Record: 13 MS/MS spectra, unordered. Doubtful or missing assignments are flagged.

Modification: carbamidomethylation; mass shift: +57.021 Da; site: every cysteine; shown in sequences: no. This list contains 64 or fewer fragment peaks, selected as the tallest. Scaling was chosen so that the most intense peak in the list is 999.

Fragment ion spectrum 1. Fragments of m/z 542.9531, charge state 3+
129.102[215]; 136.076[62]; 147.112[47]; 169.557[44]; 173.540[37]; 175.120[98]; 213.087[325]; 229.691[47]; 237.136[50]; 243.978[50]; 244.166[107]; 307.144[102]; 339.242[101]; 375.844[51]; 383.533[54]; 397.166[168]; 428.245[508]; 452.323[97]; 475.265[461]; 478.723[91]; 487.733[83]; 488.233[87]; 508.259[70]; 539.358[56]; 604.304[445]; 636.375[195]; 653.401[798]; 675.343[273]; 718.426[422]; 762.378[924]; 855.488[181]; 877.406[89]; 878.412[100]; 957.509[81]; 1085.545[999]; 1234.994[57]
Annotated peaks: 762.38: y7 | 653.40: b6 | 475.27: y4 | 604.30: y5 | 213.09: int. PD | 675.34: y6 | 636.38: b6-NH3 | 339.24: b3 | 878.41: y8 13C | 175.12: y1 | 452.32: b4 | 478.72: y9-H2O++ | 877.41: y8 | 488.23: y9++ 13C | 487.73: y9++ | 539.36: b5
First choice: KPLISNPDSAENSVR
Certainty: high, 99%
Mass error: +0.1 ppm
Bond coverage: 10 of 14
From protein: Nuclear pore complex protein Nup98-Nup96 (LOC113508908, A0A7E5X573)
Observed mass: 1625.837 Da

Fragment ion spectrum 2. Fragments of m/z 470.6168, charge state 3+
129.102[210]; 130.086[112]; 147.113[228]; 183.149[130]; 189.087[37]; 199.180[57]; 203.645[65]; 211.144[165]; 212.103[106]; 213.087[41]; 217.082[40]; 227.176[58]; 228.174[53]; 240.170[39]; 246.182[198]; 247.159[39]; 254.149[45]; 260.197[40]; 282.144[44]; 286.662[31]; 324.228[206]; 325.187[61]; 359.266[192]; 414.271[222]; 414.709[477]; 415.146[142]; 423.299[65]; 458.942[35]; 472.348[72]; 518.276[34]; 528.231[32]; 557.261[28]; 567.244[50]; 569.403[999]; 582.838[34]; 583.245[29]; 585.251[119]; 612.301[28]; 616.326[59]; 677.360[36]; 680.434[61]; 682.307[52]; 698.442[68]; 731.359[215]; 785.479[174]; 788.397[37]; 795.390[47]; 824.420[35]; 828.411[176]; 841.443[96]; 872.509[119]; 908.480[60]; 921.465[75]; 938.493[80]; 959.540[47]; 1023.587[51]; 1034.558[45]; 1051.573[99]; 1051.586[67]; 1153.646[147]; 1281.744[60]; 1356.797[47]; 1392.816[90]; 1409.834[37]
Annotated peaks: 569.40: y5 | 147.11: y1 | 129.10: b2++ | 324.23: int. PII | 246.18: y2 | 359.27: y3 | 785.48: y7 | 211.14: int. PI | 1153.65: y11 | 183.15: int. PI-CO | 872.51: y8 | 585.25: int. PPSSSE | 130.09: y1-NH3 | 1051.57: b10 | 841.44: b8 | 938.49: b9 | 921.47: b9-NH3 | 472.35: y4 | 698.44: y6 | 423.30: int. PIIV | 680.43: y6-H2O | 1281.74: y12 | 227.18: int. II | 199.18: int. II-CO | 1023.59: a10 | 959.54: y9 | 1034.56: b10-NH3 | 282.14: int. PPS | 217.08: int. SE | 240.17: b2-NH3 | 189.09: int. SE-CO | 1409.83: prec | 824.42: b8-NH3 | 582.84: b11++
First choice: KKPPSSSEPIIVK
Certainty: high, 99%
Mass error: -0.3 ppm
Bond coverage: 11 of 12
From protein: Uncharacterized protein LOC113493835 (LOC113493835, A0A7E5VHI4)
Observed mass: 1408.829 Da

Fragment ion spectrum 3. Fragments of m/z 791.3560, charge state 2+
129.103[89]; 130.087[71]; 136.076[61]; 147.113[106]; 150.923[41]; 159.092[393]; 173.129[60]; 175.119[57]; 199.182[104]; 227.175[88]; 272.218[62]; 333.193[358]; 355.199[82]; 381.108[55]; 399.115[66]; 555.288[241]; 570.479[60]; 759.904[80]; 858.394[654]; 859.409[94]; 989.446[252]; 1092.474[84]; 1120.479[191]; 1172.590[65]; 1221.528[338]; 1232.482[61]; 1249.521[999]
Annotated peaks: 1249.52: b10 | 858.39: b7 | 159.09: imm. W | 333.19: y2 | 1221.53: a10 | 989.45: b8 | 1120.48: b9 | 147.11: y1 | 129.10: y1-H2O | 130.09: y1-NH3
First choice: RTDEQLDMMEWK
Certainty: fairly high, 90%
Mass error: +0.7 ppm
Bond coverage: 5 of 11
From protein: Uncharacterized protein LOC113494455 (LOC113494455, A0A7E5VJX8)
Observed mass: 1580.697 Da

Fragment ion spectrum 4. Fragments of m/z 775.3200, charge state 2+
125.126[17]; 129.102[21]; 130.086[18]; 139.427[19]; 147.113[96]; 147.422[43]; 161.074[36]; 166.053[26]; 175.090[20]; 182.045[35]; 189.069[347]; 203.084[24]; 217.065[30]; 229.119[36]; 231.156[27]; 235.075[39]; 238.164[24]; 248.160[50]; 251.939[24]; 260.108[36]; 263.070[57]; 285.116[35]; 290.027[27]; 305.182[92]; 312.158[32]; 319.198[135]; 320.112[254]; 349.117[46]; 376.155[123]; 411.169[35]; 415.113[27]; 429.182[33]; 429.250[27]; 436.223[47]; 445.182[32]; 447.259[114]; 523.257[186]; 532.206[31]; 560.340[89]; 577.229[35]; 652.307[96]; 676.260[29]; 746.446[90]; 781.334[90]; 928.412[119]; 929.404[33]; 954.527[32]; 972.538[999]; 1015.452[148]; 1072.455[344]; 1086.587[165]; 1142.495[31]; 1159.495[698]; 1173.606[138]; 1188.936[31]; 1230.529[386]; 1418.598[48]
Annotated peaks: 1159.50: y11 | 1230.53: y12 | 189.07: b2 | 1072.46: y10 | 320.11: b3 | 523.26: y5 | 1015.45: y9 | 928.41: y8 | 652.31: y6 | 147.11: y1 | 305.18: y3 | 781.33: y7 | 1418.60: y14 | 436.22: y4 | 260.11: int. GMA | 161.07: a2 | 203.08: int. MA | 129.10: y1-H2O | 175.09: int. MA-CO | 130.09: y1-NH3
First choice: MGMASGSFEESMSAK
Certainty: high, 99%
Mass error: -0.3 ppm
Bond coverage: 13 of 14
From protein: Integrin beta (LOC113504609, A0A7E5WQ73)
Observed mass: 1548.625 Da

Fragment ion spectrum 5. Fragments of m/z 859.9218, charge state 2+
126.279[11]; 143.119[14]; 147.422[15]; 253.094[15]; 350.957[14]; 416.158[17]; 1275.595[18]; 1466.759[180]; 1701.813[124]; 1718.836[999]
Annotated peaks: 1718.84: prec | 1466.76: y12 | 416.16: b3 | 253.09: b2
First choice: HDYAQAQTRPTQFR
Certainty: low, 60%
Observed mass: 1717.829 Da

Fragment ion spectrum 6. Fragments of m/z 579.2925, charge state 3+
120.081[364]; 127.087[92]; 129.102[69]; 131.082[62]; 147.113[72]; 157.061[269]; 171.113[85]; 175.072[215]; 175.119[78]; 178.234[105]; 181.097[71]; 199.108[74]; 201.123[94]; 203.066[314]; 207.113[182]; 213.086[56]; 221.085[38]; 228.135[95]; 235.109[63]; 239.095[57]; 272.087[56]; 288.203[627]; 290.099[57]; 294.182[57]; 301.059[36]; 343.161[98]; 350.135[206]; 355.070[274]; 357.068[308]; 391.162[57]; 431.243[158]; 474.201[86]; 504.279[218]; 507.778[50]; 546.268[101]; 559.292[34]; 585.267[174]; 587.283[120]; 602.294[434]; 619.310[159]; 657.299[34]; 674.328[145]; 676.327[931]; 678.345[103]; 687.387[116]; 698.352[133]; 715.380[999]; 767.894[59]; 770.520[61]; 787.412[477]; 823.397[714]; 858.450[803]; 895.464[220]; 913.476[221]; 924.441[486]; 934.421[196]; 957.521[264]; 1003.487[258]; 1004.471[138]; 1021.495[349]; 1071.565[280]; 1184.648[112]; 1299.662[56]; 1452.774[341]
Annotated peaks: 715.38: b6 | 676.33: y6 | 823.40: y7 | 288.20: y2 | 924.44: y8 | 602.29: b5 | 120.08: imm. F | 1021.50: y9 | 1003.49: y9-H2O | 913.48: b8 | 895.46: b8-H2O | 504.28: y4 | 585.27: b5-NH3 | 619.31: y5 | 1004.47: y9-NH3 | 698.35: y12++ | 587.28: int. PDFNL | 687.39: a6 | 228.14: int. NL | 474.20: int. PDFN | 171.11: int. PT-CO | 175.12: y1 | 199.11: int. PT | 181.10: int. PT-H2O | 213.09: int. PD | 559.29: b10++
First choice: KPDFNLPTFGDTDLR
Certainty: high, 99%
Mass error: -1.2 ppm
Bond coverage: 10 of 14
From protein: Protein suppressor of sable isoform X1 (LOC113498579, A0A7E5W1C9)
Observed mass: 1734.856 Da

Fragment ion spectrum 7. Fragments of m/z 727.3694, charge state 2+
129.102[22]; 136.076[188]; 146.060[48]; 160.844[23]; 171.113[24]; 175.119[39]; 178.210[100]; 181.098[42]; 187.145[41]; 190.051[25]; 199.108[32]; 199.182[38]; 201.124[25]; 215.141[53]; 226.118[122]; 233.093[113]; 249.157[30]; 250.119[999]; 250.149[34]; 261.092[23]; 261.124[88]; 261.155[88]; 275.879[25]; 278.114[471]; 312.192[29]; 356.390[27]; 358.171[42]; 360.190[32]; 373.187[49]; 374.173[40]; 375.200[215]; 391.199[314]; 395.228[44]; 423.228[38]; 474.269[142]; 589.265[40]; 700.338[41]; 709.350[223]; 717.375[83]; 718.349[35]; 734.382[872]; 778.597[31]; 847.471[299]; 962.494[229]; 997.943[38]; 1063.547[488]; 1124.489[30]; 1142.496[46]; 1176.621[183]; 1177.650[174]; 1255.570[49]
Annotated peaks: 250.12: a2 | 734.38: y6 | 1063.55: y9 | 278.11: b2 | 391.20: b3 | 847.47: y7 | 962.49: y8 | 375.20: y3 | 136.08: imm. Y | 1176.62: y10 | 474.27: y4 | 261.12: int. PY | 261.16: y2 | 215.14: int. LT | 373.19: b3-H2O | 358.17: y3-NH3 | 187.15: int. LT-CO | 589.27: b5-H2O | 374.17: b3-NH3 | 360.19: int. PYV | 129.10: y1-H2O
First choice: NYLTDLPYVNNK
Certainty: high, 99%
Mass error: -0.4 ppm
Bond coverage: 8 of 11
Observed mass: 1452.724 Da

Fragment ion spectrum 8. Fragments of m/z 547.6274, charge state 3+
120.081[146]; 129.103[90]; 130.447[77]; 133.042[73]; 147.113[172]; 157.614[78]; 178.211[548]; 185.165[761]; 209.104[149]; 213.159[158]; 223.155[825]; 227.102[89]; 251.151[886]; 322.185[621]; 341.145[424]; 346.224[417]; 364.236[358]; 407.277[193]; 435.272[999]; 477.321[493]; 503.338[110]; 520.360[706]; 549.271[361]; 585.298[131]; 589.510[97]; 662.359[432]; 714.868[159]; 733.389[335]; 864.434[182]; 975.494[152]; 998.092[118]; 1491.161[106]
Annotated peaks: 185.17: a2 | 662.36: y5 | 341.15: int. PEN | 549.27: y4 | 733.39: y6 | 147.11: y1 | 714.87: y12++ | 213.16: b2 | 975.49: y8 | 129.10: y1-H2O | 133.04: imm. C(cam)
First choice: VIPENINQALCELK
Certainty: fairly high, 90%
Mass error: +0.0 ppm
Bond coverage: 6 of 13
From protein: Exosome complex component CSL4 (LOC113495446, A0A7E5VNQ6)
Observed mass: 1639.860 Da

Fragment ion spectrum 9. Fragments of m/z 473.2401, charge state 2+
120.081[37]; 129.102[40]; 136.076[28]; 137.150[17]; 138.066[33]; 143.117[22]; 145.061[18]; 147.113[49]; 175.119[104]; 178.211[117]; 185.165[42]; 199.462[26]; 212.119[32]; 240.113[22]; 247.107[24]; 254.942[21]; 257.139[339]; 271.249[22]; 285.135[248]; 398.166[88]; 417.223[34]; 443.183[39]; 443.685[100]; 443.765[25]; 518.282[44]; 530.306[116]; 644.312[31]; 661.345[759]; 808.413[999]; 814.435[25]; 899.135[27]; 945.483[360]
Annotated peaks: 808.41: y6 | 661.35: y5 | 257.14: a2 | 285.14: b2 | 530.31: y4 | 175.12: y1 | 398.17: b3-H2O | 120.08: imm. F | 417.22: y3
First choice: HFMLQNR
Certainty: high, 99%
Mass error: +0.6 ppm
Bond coverage: 5 of 6
Observed mass: 944.466 Da

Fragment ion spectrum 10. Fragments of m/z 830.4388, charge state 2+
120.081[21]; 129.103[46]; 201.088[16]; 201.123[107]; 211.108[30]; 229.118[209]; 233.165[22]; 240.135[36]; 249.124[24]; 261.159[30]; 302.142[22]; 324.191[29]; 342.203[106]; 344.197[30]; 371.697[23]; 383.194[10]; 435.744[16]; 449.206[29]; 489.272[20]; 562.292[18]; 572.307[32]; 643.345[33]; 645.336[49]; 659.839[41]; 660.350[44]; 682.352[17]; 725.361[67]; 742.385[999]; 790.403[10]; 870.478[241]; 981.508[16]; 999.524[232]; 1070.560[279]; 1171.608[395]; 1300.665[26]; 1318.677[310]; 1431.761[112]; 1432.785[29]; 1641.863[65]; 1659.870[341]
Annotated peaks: 742.39: y7 | 1171.61: y11 | 1659.87: prec | 1318.68: y12 | 1070.56: y10 | 870.48: y8 | 999.52: y9 | 229.12: b2 | 1431.76: y13 | 201.12: a2 | 342.20: b3 | 725.36: y7-NH3 | 645.34: y6 | 659.84: y12++ | 643.35: b6-H2O | 572.31: b5-H2O | 261.16: int. IF | 211.11: b2-H2O | 324.19: b3-H2O | 449.21: int. FTAE | 1300.67: y12-H2O | 249.12: int. FT | 371.70: y7++ | 233.17: int. IF-CO | 120.08: imm. F | 489.27: b4 | 981.51: y9-H2O | 201.09: int. AE | 435.74: y8++ | 790.40: b7
First choice: EVIFTAEKPPNSATR
Certainty: high, 99%
Mass error: +0.2 ppm
Bond coverage: 8 of 14
From protein: Staphylococcal nuclease domain-containing protein 1 (LOC113498757, A0A7E5W287)
Observed mass: 1658.863 Da

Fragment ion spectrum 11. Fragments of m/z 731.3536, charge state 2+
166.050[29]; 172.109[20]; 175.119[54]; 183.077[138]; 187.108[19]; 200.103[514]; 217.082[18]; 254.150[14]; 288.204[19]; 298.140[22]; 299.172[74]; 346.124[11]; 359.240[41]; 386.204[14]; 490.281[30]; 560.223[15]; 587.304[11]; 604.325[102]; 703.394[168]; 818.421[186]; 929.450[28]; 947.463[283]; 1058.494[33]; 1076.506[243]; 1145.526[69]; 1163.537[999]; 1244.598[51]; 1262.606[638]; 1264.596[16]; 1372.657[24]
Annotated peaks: 1163.54: y10 | 1262.61: y11 | 200.10: b2 | 947.46: y8 | 1076.51: y9 | 818.42: y7 | 703.39: y6 | 183.08: b2-NH3 | 604.33: y5 | 299.17: b3 | 1145.53: y10-H2O | 175.12: y1 | 1244.60: y11-H2O | 359.24: y3 | 1058.49: y9-H2O | 490.28: y4 | 929.45: y8-H2O | 1372.66: y12-H2O | 172.11: a2 | 187.11: int. VS | 288.20: y2 | 217.08: int. SE | 386.20: b4 | 587.30: y5-NH3 | 346.12: int. SEE
First choice: AQVSEEDVNMAIR
Certainty: high, 99%
Mass error: -0.2 ppm
Bond coverage: 11 of 12
Observed mass: 1460.693 Da

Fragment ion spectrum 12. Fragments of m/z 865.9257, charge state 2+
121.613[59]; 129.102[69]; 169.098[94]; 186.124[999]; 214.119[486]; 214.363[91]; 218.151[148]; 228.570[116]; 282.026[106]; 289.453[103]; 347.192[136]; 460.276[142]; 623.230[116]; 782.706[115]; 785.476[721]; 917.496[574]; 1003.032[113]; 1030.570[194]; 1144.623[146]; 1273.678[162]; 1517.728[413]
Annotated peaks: 186.12: a2 | 917.50: y8 | 214.12: b2 | 1517.73: y13 | 1030.57: y9 | 1273.68: y11 | 218.15: y2 | 1144.62: y10 | 460.28: y4 | 347.19: y3 | 129.10: y1-H2O
First choice: NVDEENLSQELLEAK
Certainty: high, 99%
Mass error: -0.1 ppm
Bond coverage: 8 of 14
From protein: Centromere-associated protein E-like isoform X1 (LOC113507252, A0A7E5X0I2)
Observed mass: 1729.837 Da

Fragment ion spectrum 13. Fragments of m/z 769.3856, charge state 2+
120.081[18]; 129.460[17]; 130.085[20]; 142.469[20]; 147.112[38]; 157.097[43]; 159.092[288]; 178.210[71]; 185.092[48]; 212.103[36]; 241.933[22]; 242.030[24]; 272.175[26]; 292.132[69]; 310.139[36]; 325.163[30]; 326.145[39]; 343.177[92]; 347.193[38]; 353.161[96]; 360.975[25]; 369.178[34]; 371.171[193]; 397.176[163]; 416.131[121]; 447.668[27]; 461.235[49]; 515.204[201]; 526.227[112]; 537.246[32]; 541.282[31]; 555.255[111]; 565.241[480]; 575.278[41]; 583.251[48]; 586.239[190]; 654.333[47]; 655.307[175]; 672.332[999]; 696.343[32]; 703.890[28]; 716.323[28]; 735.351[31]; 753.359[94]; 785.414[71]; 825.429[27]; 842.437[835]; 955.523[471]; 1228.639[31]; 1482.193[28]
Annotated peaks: 672.33: y6 | 842.44: y8 | 565.24: b5-H2O | 955.52: y9 | 159.09: imm. W | 371.17: int. PSW | 655.31: y6-NH3 | 397.18: b4 | 526.23: int. PNNAE | 555.26: a5 | 353.16: int. PSW-H2O | 753.36: b7 | 785.41: y7 | 292.13: b3-H2O | 461.24: y4 | 583.25: b5 | 185.09: a2 | 575.28: y5 | 326.15: int. PNN | 347.19: y3 | 147.11: y1 | 310.14: b3 | 212.10: int. PN | 369.18: a4 | 696.34: b6 | 735.35: b7-H2O | 1228.64: y11 | 130.09: y1-NH3
First choice: (pyro)-QTPSWLGLPNNAEK
Certainty: high, 99%
Mass error: -0.4 ppm
Bond coverage: 10 of 13
Observed mass: 1536.757 Da

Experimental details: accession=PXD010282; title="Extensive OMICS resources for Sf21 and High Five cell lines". The study covers Spodoptera frugiperda and Trichoplusia ni. Proteins were proteolysed with trypsin. Multiply charged fragments may be listed at their singly charged m/z, since the data were charge-deconvoluted.